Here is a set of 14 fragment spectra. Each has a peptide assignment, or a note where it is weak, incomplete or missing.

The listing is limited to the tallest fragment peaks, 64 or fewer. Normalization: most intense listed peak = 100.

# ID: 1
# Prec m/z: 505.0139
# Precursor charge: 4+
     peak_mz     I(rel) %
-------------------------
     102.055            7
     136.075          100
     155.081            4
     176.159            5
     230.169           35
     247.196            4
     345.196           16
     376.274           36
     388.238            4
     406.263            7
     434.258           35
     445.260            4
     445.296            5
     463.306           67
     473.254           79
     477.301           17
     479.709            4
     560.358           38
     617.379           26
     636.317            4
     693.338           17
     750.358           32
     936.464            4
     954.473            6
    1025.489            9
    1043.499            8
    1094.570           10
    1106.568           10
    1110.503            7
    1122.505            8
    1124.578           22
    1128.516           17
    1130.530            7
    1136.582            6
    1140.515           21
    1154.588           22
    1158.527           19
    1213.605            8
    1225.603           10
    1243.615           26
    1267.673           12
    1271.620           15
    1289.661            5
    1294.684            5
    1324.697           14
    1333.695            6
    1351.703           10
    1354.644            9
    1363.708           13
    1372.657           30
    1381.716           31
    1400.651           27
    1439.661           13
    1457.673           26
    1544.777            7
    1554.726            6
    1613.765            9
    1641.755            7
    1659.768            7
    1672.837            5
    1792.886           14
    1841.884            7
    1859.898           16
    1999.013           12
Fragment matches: no assignments
Best hit: no peptide assigned

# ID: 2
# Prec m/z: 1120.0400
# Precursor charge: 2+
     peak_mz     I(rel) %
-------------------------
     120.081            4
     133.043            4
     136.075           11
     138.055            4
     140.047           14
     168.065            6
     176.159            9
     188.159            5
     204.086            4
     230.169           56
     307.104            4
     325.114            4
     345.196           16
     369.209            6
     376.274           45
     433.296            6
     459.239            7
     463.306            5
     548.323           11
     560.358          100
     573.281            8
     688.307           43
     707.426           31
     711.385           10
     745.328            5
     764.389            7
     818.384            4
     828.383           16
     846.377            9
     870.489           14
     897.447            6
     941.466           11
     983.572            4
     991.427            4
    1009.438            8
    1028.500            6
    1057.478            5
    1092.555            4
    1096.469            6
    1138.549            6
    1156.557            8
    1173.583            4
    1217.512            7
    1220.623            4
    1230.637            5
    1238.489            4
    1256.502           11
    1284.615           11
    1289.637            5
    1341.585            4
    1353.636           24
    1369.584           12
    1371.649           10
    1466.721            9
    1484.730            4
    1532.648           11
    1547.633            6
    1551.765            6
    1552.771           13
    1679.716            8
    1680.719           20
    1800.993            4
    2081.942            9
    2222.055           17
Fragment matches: imm(F) at 120.081, imm(C(cam)) at 133.043, imm(Y) at 136.075, whole tag at 230.169, b(1) at 345.196, y(1) at 376.274, b(2) at 459.239, y(2) at 463.306, y(3) at 560.358, b(3) at 573.281, b(4) at 688.307, y(4) at 707.426, b(5) at 745.328, a(6) at 818.384, b(6) at 846.377, y(5) at 870.489, y(6) at 983.572, b(7)-H2O at 991.427, b(7) at 1009.438, b(8) at 1096.469, y(8) at 1230.637, b(9)-H2O at 1238.489, b(9) at 1256.502, a(10) at 1341.585, b(10) at 1369.584, b(11) at 1532.648, y(11) at 1551.765, b(12) at 1679.716
Best hit: (tmt)-N(deam)NNDGTYSC(cam)IYFPSK(tmt)
ID confidence: firm, 99%
PTMs: a TMT 6/10/11-plex tag on the N-terminus, deamidation on N1, carbamidomethylation on C9 and a TMT 6/10/11-plex tag on K15 | Elemental formula: C93[13C]8H149N21[15N]2O32S | Calculated mass: 2238.0669 Da | Error: -0.6 ppm | Taxon: Nematostella vectensis

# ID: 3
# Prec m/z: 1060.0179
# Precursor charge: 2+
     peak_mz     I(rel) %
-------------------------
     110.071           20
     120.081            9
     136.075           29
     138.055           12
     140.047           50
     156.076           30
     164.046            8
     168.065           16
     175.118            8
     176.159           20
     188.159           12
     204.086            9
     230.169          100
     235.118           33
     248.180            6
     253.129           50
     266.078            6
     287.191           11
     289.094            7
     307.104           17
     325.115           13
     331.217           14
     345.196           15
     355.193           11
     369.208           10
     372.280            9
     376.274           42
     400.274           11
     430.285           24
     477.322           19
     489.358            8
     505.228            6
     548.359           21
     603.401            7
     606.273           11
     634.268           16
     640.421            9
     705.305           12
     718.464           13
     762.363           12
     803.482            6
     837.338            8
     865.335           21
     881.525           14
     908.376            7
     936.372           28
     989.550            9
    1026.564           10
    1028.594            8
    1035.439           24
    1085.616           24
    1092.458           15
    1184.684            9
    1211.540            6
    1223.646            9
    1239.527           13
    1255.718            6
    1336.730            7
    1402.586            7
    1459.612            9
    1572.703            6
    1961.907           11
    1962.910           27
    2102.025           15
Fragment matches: imm(F) at 120.081, whole tag at 230.169, b(1) at 287.191, a(2) at 372.280, y(1) at 376.274, b(2) at 400.274, y(2) at 489.358, y(3) at 603.401, b(5) at 762.363
Best hit: (tmt)-GIC(cam)SDSEDGSMFNLK(tmt) with an M+1 precursor
ID confidence: good, 90%
PTMs: a TMT 6/10/11-plex tag on the N-terminus, carbamidomethylation on C3 and a TMT 6/10/11-plex tag on K15 | Elemental formula: C83[13C]8H146N20[15N]2O31S2 | Calculated mass: 2117.0175 Da | Taxon: Nematostella vectensis

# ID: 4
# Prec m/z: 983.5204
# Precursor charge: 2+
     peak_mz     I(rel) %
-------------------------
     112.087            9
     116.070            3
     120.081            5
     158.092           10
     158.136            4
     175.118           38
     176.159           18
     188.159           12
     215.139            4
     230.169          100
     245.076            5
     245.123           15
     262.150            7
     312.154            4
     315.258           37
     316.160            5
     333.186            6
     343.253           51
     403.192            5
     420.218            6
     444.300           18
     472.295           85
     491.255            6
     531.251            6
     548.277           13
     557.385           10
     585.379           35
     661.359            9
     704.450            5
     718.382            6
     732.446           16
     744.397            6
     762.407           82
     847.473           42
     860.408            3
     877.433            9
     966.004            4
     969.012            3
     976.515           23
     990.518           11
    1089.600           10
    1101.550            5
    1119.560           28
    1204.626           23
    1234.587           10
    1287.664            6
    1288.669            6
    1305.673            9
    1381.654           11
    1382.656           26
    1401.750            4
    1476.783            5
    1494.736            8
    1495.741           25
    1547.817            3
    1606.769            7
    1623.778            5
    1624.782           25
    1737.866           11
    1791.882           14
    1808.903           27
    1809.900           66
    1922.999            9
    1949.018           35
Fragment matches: imm(R-NH3) at 112.087, imm(F) at 120.081, y(1)-NH3 at 158.092, y(1) at 175.118, int TL at 215.139, whole tag at 230.169, int DE at 245.076, y(2)-NH3 at 245.123, y(2) at 262.150, a(1) at 315.258, y(3)-NH3 at 316.160, y(3) at 333.186, b(1) at 343.253, y(4)-NH3 at 403.192, y(4) at 420.218, a(2) at 444.300, b(2) at 472.295, y(5) at 491.255, y(6)-NH3 at 531.251, y(6) at 548.277, a(3) at 557.385, b(3) at 585.379, y(7) at 661.359, a(4) at 704.450, b(4) at 732.446, y(8)-H2O at 744.397, y(8) at 762.407, b(5) at 847.473, y(9)-NH3 at 860.408, y(9) at 877.433, b(6) at 976.515, y(10) at 990.518, b(7) at 1089.600, y(11)-H2O at 1101.550, y(11) at 1119.560, b(8) at 1204.626, y(12) at 1234.587, b(9)-H2O at 1287.664, b(9)-H2O M+1 at 1288.669, b(9) at 1305.673, y(13) at 1381.654, y(14) at 1494.736, y(15) at 1623.778
Best hit: (tmt)-LELFDELDTLGASASR
ID confidence: firm, 99%
PTMs: a TMT 6/10/11-plex tag on the N-terminus | Elemental formula: C83[13C]4H141N20[15N]O30 | Calculated mass: 1965.0258 Da | Error: +0.2 ppm

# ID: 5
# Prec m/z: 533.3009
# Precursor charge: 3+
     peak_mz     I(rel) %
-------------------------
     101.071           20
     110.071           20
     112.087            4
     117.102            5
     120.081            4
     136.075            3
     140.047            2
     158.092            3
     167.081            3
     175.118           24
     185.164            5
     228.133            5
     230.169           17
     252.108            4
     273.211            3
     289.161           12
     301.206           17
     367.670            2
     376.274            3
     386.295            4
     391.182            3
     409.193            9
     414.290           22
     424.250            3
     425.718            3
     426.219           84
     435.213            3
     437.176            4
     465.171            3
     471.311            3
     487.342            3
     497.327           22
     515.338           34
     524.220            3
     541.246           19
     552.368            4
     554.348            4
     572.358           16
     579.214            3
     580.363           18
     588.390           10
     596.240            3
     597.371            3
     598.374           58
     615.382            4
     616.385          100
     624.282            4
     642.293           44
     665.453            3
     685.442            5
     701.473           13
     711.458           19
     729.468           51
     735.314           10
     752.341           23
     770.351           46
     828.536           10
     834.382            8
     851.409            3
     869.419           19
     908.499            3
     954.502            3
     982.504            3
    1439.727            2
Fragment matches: imm(Q) at 101.071, imm(H) at 110.071, imm(R-NH3) at 112.087, y(1)-NH3 at 158.092, y(1) at 175.118, int VQ at 228.133, whole tag at 230.169, int HN at 252.108, a(1) at 273.211, y(2) at 289.161, b(1) at 301.206, a(2) at 386.295, y(3)-NH3 at 409.193, b(2) at 414.290, y(3) at 426.219, y(7)^2+ at 435.213, a(3) at 487.342, b(3)-H2O at 497.327, b(3) at 515.338, y(4)-NH3 at 524.220, y(4) at 541.246, a(4) at 588.390, b(4)-H2O at 598.374, b(4) at 616.385, y(5)-H2O at 624.282, y(5) at 642.293, a(5) at 701.473, b(5)-H2O at 711.458, b(5) at 729.468, y(6)-H2O at 752.341, y(6) at 770.351, b(6) at 828.536, y(7)-H2O at 851.409, y(7) at 869.419, y(8) at 982.504
Best hit: (tmt)-ALTTLVQTDHNR
ID confidence: firm, 99%
PTMs: a TMT 6/10/11-plex tag on the N-terminus | Elemental formula: C65[13C]4H117N20[15N]O22 | Calculated mass: 1596.8787 Da | Error: +1.4 ppm | Taxon: Nematostella vectensis

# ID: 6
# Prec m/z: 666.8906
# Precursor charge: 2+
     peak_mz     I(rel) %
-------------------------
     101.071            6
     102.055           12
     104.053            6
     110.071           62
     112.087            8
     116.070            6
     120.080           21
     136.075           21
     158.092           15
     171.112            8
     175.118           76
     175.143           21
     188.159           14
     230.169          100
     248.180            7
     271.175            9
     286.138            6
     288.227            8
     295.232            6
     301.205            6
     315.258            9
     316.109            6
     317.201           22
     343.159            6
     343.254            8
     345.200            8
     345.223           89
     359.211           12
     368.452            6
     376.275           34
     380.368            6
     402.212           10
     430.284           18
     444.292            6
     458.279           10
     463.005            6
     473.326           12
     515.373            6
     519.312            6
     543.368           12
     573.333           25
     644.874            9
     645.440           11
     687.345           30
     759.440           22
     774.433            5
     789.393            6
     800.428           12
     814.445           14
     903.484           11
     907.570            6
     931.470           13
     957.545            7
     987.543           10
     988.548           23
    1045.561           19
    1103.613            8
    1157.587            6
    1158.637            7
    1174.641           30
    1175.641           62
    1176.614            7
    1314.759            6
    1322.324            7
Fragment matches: imm(R-NH3) at 112.087, y(1)-NH3 at 158.092, y(1) at 175.118, whole tag at 230.169, y(2)-NH3 at 271.175, int IDG at 286.138, b(1) at 317.201, y(3) at 345.223, b(2) at 430.284, a(3) at 515.373, b(3) at 543.368, y(5) at 573.333, b(5) at 759.440, b(7) at 987.543, b(7) M+1 at 988.548
Best hit: (tmt)-SILTDIDGIR with an M+1 precursor
ID confidence: firm, 99%
PTMs: a TMT 6/10/11-plex tag on the N-terminus | Elemental formula: C55[13C]4H103N14[15N]O19 | Calculated mass: 1330.7659 Da | Taxon: Nematostella vectensis

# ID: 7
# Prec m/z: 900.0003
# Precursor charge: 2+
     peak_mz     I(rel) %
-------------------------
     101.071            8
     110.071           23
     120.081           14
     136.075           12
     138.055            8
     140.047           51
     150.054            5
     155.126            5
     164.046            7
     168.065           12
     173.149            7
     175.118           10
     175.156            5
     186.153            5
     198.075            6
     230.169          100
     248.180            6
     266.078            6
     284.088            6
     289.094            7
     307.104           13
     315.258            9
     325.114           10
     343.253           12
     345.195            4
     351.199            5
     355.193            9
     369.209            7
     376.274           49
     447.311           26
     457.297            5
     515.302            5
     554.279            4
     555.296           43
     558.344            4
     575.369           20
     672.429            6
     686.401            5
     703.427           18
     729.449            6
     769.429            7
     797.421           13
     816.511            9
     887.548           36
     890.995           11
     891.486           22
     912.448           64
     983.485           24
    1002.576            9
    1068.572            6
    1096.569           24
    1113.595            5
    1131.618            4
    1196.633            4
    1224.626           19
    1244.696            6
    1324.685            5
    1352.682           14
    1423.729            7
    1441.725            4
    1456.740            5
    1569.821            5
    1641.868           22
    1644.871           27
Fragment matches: imm(Q) at 101.071, whole tag at 230.169, a(1) at 315.258, b(1) at 343.253, y(1) at 376.274, y(2) at 447.311, b(3) at 555.296, y(3)-NH3 at 558.344, y(3) at 575.369, y(4)-NH3 at 686.401, y(4) at 703.427, a(5) at 769.429, b(5) at 797.421, y(5) at 816.511, y(6) at 887.548, precursor-H2O^2+ at 890.995, precursor-NH3^2+ at 891.486, b(6) at 912.448, b(7) at 983.485, y(7) at 1002.576, a(8) at 1068.572, b(8) at 1096.569, y(8) at 1131.618, a(9) at 1196.633, b(9) at 1224.626, y(9) at 1244.696, a(10) at 1324.685, b(10) at 1352.682, b(11) at 1423.729, y(11) at 1456.740
Best hit: (tmt)-LN(-nh3)DLEDALQQAK(tmt)
ID confidence: tentative, 40%

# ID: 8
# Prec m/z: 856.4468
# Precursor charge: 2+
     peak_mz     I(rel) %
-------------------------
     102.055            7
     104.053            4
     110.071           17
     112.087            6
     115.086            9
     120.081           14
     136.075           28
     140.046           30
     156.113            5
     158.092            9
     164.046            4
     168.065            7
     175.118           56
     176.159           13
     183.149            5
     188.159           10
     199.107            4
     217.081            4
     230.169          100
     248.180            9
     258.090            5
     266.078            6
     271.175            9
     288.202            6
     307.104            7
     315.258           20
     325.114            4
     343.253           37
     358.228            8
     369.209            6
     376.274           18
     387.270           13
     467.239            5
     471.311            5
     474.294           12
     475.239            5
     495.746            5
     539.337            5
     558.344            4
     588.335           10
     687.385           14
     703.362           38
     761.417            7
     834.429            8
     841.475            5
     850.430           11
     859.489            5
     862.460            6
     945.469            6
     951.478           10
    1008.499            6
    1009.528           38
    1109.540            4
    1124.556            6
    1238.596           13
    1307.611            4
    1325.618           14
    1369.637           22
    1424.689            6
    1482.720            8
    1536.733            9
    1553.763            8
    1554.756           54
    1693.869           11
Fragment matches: imm(E) at 102.055, imm(M) at 104.053, imm(R-NH3) at 112.087, imm(F) at 120.081, y(1)-NH3 at 158.092, y(1) at 175.118, int SE at 217.081, whole tag at 230.169, y(2)-NH3 at 271.175, y(2) at 288.202, a(1) at 315.258, b(1) at 343.253, y(3) at 387.270, b(2) at 474.294, b(3) at 588.335, b(4) at 703.362, y(7) at 761.417, b(5) at 850.430, y(8) at 862.460, b(6) at 951.478, b(7) at 1008.499, y(9) at 1009.528, b(8) at 1109.540, y(10) at 1124.556, y(11) at 1238.596, b(10)-H2O at 1307.611, b(10) at 1325.618, y(12) at 1369.637, b(11) at 1424.689
Best hit: (tmt)-LMNDFTGTSEVLR
ID confidence: firm, 99%
PTMs: a TMT 6/10/11-plex tag on the N-terminus | Elemental formula: C71[13C]4H123N18[15N]O24S | Calculated mass: 1710.8814 Da | Error: -1.4 ppm | Taxon: Nematostella vectensis

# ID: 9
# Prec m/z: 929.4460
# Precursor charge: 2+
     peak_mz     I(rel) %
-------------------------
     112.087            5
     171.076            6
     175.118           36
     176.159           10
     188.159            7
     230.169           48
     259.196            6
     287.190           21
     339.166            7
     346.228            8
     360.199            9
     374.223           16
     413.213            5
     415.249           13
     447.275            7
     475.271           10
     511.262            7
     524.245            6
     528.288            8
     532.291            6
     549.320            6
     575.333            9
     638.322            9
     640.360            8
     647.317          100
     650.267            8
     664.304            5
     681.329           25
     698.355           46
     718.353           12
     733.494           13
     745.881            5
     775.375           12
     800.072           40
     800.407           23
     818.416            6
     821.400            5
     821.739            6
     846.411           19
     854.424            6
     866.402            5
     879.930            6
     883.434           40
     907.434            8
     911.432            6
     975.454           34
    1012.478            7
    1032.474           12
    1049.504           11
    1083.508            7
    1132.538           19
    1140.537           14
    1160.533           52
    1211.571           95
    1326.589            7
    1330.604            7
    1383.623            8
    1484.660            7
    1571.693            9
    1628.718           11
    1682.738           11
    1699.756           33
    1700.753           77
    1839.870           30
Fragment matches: imm(R-NH3) at 112.087, int P(ox)G at 171.076, y(1) at 175.118, whole tag at 230.169, a(1) at 259.196, b(1) at 287.190, int P(ox)GPA at 339.166, a(2) at 346.228, y(3) at 360.199, b(2) at 374.223, a(3) at 447.275, b(3) at 475.271, y(5)-NH3 at 511.262, int P(ox)GPAGQ at 524.245, y(5) at 528.288, b(4) at 532.291, b(5) at 647.317, y(7)-NH3 at 681.329, y(7) at 698.355, b(6) at 718.353, b(7) at 775.375, a(8) at 818.416, b(8) at 846.411, y(9)-NH3 at 866.402, y(9) at 883.434, b(9) at 975.454, y(10) at 1012.478, b(10) at 1032.474, y(11) at 1083.508, a(11) at 1132.538, y(12) at 1140.537, b(11) at 1160.533, y(13) at 1211.571, y(14) at 1326.589, b(13) at 1330.604, y(15) at 1383.623, y(16) at 1484.660, y(17) at 1571.693
Best hit: (tmt)-GSTGDAGAEGQP(ox)GPAGQR
ID confidence: fair, 75%

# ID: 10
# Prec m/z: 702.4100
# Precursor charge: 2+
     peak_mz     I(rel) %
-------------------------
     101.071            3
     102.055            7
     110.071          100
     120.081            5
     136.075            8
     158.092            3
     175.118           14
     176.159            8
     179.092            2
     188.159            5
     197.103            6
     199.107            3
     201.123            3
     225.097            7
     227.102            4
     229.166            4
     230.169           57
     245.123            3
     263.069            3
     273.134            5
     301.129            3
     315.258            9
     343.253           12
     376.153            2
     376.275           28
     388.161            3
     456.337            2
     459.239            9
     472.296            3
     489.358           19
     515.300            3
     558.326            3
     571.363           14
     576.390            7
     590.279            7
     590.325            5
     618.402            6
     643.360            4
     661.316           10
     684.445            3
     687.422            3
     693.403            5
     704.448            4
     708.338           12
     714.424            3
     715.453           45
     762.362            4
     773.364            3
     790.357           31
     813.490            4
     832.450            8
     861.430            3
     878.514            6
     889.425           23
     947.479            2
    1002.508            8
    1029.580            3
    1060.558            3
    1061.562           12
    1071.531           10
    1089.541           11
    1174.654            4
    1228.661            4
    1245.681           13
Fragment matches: imm(Q) at 101.071, imm(E) at 102.055, y(1)-NH3 at 158.092, y(1) at 175.118, whole tag at 230.169, y(2)-NH3 at 245.123, a(1) at 315.258, b(1) at 343.253, b(2) at 456.337, b(3) at 571.363, y(5) at 590.325, b(4) at 684.445, b(5) at 813.490, y(7) at 832.450, y(8) at 947.479, y(9) at 1060.558, y(9) M+1 at 1061.562
Best hit: (tmt)-IIDLESQLSR with an M+1 precursor
ID confidence: good, 85%
PTMs: a TMT 6/10/11-plex tag on the N-terminus | Elemental formula: C58[13C]4H108N15[15N]O20 | Calculated mass: 1401.8030 Da | Taxon: Nematostella vectensis

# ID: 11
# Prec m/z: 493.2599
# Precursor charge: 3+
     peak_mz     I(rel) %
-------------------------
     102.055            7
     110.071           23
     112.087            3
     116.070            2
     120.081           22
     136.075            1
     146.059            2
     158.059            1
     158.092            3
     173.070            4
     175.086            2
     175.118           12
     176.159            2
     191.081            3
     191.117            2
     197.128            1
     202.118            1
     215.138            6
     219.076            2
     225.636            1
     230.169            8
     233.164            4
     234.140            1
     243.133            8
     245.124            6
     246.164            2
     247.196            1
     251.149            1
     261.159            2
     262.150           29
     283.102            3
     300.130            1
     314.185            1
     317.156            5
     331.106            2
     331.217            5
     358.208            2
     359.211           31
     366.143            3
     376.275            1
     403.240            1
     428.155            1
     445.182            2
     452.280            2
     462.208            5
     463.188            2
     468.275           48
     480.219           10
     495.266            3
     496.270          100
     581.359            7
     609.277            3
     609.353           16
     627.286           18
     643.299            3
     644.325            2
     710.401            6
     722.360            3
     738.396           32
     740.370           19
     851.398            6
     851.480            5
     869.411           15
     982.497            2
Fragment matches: imm(E) at 102.055, imm(H) at 110.071, imm(R-NH3) at 112.087, imm(F) at 120.081, y(1)-NH3 at 158.092, y(1) at 175.118, int LE-CO at 215.138, whole tag at 230.169, int LF-CO at 233.164, int LE at 243.133, y(2)-NH3 at 245.124, int HL at 251.149, int LF at 261.159, y(2) at 262.150, a(1) at 331.217, b(1) at 359.211, int FW(diox) at 366.143, y(3)-H2O at 462.208, y(3)-NH3 at 463.188, a(2) at 468.275, y(3) at 480.219, b(2) at 496.270, a(3) at 581.359, y(4)-H2O at 609.277, b(3) at 609.353, y(4) at 627.286, a(4) at 710.401, y(5)-H2O at 722.360, b(4) at 738.396, y(5) at 740.370, y(6)-H2O at 851.398, b(5) at 851.480, y(6) at 869.411, y(7) at 982.497
Best hit: (tmt)-EHLELFW(diox)SR
ID confidence: good, 90%
PTMs: a TMT 6/10/11-plex tag on the N-terminus and dioxidation on W7 | Elemental formula: C65[13C]4H101N16[15N]O19 | Calculated mass: 1476.7564 Da | Error: +1.0 ppm | Taxon: Nematostella vectensis

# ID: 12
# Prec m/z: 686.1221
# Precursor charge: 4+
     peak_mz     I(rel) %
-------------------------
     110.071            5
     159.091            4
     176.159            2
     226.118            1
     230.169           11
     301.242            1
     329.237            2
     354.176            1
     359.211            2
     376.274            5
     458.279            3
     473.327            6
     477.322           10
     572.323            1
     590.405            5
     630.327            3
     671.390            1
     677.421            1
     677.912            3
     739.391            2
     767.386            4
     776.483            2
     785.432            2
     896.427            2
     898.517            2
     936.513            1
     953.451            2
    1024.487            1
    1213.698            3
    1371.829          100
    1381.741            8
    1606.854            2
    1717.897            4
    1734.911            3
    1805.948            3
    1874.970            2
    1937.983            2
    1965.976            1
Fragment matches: imm(H) at 110.071, imm(W) at 159.091, whole tag at 230.169, int PQQ at 354.176, b(1) at 359.211, y(1) at 376.274, b(2) at 458.279, y(2) at 477.322, y(3) at 590.405, b(4) at 630.327, a(5) at 739.391, b(5) at 767.386, y(4) at 776.483, b(6) at 896.427, y(5) at 936.513, b(7) at 953.451, b(8) at 1024.487, b(9) at 1381.741, b(11) at 1606.854, b(12)-NH3 at 1717.897, b(12) at 1734.911, b(13) at 1805.948, a(14) at 1937.983, b(14) at 1965.976
Best hit: (tmt)-EVN(deam)GHEGAK(tmt)PQQAC(cam)WLTK(tmt)
ID confidence: fair, 65%

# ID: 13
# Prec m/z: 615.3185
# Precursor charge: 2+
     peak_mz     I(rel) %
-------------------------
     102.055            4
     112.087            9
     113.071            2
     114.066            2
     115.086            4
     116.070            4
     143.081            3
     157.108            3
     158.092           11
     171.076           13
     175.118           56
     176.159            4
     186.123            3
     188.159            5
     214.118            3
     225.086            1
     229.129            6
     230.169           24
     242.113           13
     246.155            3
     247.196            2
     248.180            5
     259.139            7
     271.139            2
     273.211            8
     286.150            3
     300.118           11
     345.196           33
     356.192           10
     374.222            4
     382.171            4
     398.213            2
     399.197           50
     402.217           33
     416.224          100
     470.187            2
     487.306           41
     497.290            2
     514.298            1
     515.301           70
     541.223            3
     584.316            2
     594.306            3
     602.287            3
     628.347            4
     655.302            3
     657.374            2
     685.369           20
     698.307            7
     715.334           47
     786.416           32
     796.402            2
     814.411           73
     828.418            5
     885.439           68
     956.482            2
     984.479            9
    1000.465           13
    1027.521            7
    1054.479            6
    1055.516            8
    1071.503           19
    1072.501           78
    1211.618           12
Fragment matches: imm(E) at 102.055, imm(R-NH3) at 112.087, int P(ox)G-CO at 143.081, y(1)-H2O at 157.108, y(1)-NH3 at 158.092, int P(ox)G at 171.076, y(1) at 175.118, y(2)-NH3 at 229.129, whole tag at 230.169, int P(ox)GA at 242.113, y(2) at 246.155, y(3)-NH3 at 286.150, int P(ox)GE at 300.118, b(1) at 345.196, a(2) at 374.222, y(4)-H2O at 398.213, y(4)-NH3 at 399.197, b(2) at 402.217, y(4) at 416.224, int P(ox)GEP(ox)G at 470.187, a(3) at 487.306, b(3)-H2O at 497.290, b(3) at 515.301, int P(ox)GEP(ox)GA at 541.223, y(6) at 602.287, b(4) at 628.347, a(5) at 657.374, b(5) at 685.369, y(7)-NH3 at 698.307, y(7) at 715.334, a(6) at 786.416, b(6)-H2O at 796.402, b(6) at 814.411, y(8) at 828.418, y(9) at 885.439, a(8) at 956.482, b(8) at 984.479, a(9) at 1027.521, b(9) at 1055.516
Best hit: (tmt)-DGLP(ox)GEP(ox)GAR
ID confidence: fair, 75%

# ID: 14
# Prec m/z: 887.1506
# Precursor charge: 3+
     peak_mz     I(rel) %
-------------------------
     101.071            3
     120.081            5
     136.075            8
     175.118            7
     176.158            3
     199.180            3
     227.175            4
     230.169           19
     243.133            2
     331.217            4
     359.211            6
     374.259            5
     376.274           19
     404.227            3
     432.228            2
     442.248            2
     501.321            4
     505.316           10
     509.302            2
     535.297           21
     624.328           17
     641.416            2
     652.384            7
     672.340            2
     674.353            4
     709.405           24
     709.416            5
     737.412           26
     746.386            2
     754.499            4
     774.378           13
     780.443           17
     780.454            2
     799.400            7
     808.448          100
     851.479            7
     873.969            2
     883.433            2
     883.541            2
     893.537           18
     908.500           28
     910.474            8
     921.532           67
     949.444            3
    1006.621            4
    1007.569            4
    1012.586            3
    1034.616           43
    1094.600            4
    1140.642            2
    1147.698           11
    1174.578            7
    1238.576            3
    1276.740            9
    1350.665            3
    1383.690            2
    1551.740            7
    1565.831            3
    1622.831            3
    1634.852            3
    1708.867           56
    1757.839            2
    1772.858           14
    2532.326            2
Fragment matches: imm(F) at 120.081, int IL-CO at 199.180, int IL at 227.175, whole tag at 230.169, int IE at 243.133, y(1) at 376.274, y(2) at 505.316, b(3) at 509.302, b(4) at 624.328, y(3) at 652.384, y(4) at 709.405, a(5) at 709.416, b(5) at 737.412, y(5) at 780.443, a(6) at 780.454, b(6) at 808.448, y(6) at 851.479, a(7) at 893.537, y(7) at 908.500, b(7) at 921.532, a(8) at 1006.621, y(8) at 1007.569, b(8) at 1034.616, y(9) at 1094.600, b(9) at 1147.698, b(10) at 1276.740, y(12) at 1383.690, b(13) at 1565.831, b(14)-H2O at 1634.852
Best hit: (tmt)-AAHDLAILIESSDSVGAAGFEK(tmt)
ID confidence: firm, 99%
PTMs: a TMT 6/10/11-plex tag on the N-terminus and a TMT 6/10/11-plex tag on K22 | Elemental formula: C112[13C]8H193N27[15N]2O38 | Calculated mass: 2658.4270 Da | Error: +1.1 ppm | Taxon: Nematostella vectensis

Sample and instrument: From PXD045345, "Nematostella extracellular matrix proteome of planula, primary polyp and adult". Organism: Nematostella vectensis. Digestion of the proteins employed trypsin. These spectra were measured on Q Exactive.